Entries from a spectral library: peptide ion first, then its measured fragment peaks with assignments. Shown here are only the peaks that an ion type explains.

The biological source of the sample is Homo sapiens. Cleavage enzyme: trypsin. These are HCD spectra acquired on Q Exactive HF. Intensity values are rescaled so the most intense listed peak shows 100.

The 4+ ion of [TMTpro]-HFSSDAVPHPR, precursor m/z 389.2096
110.072   92 <immonium H>
120.081   100 <immonium F>
158.093   4 <y1-NH3>
175.119   36 <y1>
203.066   4 <internal SD>
205.119   6 <y3++>
207.124   9 <internal PH-CO>
221.641   19 <b1++>
235.119   30 <internal PH>
253.645   11 <y4++>
255.145   18 <y2-NH3>
272.088   5 <internal SSD-H2O>
272.172   61 <y2>
274.104   7 <internal SDA>
290.099   11 <internal SSD>
295.175   12 <b2++>
305.215   35 <intact tag>
338.691   13 <b3++>
361.136   6 <internal SSDA>
373.203   4 <b4-H2O++>
409.231   15 <y3>
414.279   19 <a1>
430.716   15 <b5-H2O++>
439.721   53 <b5++>
440.222   56 <b5++ isotope>
442.274   60 <b1>
475.239   13 <b6++>
506.284   74 <y4>
589.343   6 <b2>
878.439   4 <b5>
Estimated probability: 99%